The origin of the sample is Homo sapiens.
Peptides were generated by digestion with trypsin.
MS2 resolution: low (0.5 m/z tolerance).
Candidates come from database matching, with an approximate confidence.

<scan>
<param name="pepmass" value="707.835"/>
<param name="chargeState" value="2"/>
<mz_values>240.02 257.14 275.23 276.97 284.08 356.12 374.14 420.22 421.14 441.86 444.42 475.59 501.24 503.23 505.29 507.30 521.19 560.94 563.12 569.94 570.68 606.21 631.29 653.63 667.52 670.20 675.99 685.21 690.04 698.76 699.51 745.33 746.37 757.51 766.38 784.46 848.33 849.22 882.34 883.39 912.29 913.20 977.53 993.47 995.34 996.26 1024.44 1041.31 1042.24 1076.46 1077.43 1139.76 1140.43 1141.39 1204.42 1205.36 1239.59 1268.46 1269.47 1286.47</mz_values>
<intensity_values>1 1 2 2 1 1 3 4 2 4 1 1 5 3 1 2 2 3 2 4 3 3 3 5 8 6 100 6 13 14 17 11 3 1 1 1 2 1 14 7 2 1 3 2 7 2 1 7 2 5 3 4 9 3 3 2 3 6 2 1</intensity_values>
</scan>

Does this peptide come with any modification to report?
Yes, it has oxidation on M1 and methylation on E3.

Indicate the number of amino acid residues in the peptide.
It contains 11 residues.

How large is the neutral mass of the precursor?
1413.655 Da. Working: subtract the proton mass 1.00728 from the m/z, then multiply by 2.

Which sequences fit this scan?
1) M(+15.99)EE(+14.02)LHNQEVQK, highly likely
2) M(+15.99)E(+14.02)ELHNQEVQK, less likely
Localization is not certain.

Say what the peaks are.
y2 = 275.23, y3 = 374.14, y7^2+ = 441.86, y4 = 503.23, y9^2+ = 569.94, b9^2+ = 570.68, y5 = 631.29, b5 = 670.20, precursor-H2O^2+ = 698.76, precursor-NH3^2+ = 699.51, y6 = 745.33, y6 iso1 = 746.37, y7 = 882.34, y7 iso1 = 883.39, b7 = 912.29, y8-H2O = 977.53, y8 = 995.34, y8 iso1 = 996.26, b8 = 1041.31, b8 iso1 = 1042.24, b9 = 1140.43, b9 iso1 = 1141.39, b10 = 1268.46, b10 iso1 = 1269.47

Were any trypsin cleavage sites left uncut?
Missed cleavages: none.

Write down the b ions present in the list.
b5, b7, b8, b9 and b10.

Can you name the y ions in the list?
y2, y3, y4, y5, y6, y7, y8 and y9.